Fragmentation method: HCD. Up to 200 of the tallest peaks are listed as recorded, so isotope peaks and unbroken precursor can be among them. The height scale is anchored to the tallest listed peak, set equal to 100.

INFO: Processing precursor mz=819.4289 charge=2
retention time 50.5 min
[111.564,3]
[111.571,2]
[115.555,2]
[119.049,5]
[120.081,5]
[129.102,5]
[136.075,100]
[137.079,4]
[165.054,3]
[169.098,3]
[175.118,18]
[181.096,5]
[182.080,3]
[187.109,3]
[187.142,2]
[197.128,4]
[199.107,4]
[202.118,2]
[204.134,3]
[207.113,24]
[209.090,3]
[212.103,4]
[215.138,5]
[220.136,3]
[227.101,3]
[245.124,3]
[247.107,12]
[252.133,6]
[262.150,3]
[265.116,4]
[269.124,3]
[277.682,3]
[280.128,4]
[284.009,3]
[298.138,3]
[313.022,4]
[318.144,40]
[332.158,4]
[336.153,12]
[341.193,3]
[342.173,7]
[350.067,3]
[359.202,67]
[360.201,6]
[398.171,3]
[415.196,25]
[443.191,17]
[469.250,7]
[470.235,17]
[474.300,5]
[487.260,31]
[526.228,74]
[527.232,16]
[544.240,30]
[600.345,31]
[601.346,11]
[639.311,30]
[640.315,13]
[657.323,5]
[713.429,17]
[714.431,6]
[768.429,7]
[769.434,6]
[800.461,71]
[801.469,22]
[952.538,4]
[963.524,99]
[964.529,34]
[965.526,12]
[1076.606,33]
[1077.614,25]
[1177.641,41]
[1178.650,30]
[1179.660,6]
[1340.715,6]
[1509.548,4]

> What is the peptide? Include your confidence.
1) EPAYTLYSLIQPSR (confident)

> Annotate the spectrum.
136.075 (Imm-Y), 137.079 (Imm-Y+i), 169.098 (internal PA), 175.118 (y1), 187.142 (internal TL-CO), 197.128 (internal TL-H2O), 199.107 (a2), 209.090 (b2-H2O), 215.138 (internal TL), 227.101 (b2), 245.124 (y2-NH3), 247.107 (internal YT-H2O), 262.150 (y2), 265.116 (internal YT), 280.128 (b3-H2O), 298.138 (b3), 318.144 (internal AYT-H2O), 332.158 (internal PAY), 336.153 (internal AYT), 341.193 (y3-H2O), 342.173 (y3-NH3), 359.202 (y3), 443.191 (b4-H2O), 469.250 (y4-H2O), 470.235 (y4-NH3), 487.260 (y4), 544.240 (b5-H2O), 600.345 (y5), 601.346 (y5+i), 657.323 (b6-H2O), 713.429 (y6), 714.431 (y6+i), 800.461 (y7), 801.469 (y7+i), 963.524 (y8), 964.529 (y8+i), 965.526 (y8+2i), 1076.606 (y9), 1077.614 (y9+i), 1177.641 (y10), 1178.650 (y10+i), 1179.660 (y10+2i), 1340.715 (y11)

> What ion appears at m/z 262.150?
m/z 262.150 corresponds to y2, i.e. the last 2 residues (SR), charge 1+.

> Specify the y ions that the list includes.
y1, y2, y3, y4, y5, y6, y7, y8, y9, y10 and y11.

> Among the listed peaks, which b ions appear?
b2 and b3.